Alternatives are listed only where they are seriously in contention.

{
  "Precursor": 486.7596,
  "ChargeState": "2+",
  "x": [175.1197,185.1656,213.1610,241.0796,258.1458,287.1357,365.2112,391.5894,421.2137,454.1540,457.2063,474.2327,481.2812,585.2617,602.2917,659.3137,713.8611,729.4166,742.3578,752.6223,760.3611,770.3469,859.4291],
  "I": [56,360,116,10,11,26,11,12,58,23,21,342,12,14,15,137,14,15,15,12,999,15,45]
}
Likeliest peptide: IVTGQPSDR
Confidence: confident
Modified residues: none
Molecular formula: C40H69N13O15
Calculated mass: 971.5036 Da
Error: +1.1 ppm
Intensity explained: 95%
Bond coverage: 6 of 8
Neutral mass: 971.505 Da
Peak annotations: y1 at 175.12, a2 at 185.17, b2 at 213.16, internal-VTG at 258.15, internal-TGQ at 287.14, y8-H2O^2 at 421.21, y4-NH3 at 457.21, y4 at 474.23, b5-H2O at 481.28, y5-NH3 at 585.26, y5 at 602.29, y6 at 659.31, y7-H2O at 742.36, y7 at 760.36, y8 at 859.43

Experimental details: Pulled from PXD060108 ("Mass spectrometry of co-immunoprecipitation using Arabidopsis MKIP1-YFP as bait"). The sample was taken from Arabidopsis thaliana. Co-immunoprecipitation with anti-YFP beads coupled to shotgun proteomics was used to identify proteins bound to the plastid protein MKIP1 in Arabidopsis lines expressing MKIP1-YFP, with untransformed wild-type (Col-0) plants as controls. Three independent experiments with multiple replicate plants were analysed separately. Experimental condition: strain: Col-0; extract: anti-YFP co-immunoprecipitate. The protein sample was treated with trypsin for digestion. Spectrometer: Q Exactive. Peaks come from MaxQuant's processed lists, in which most multiply charged fragments are given as 1+.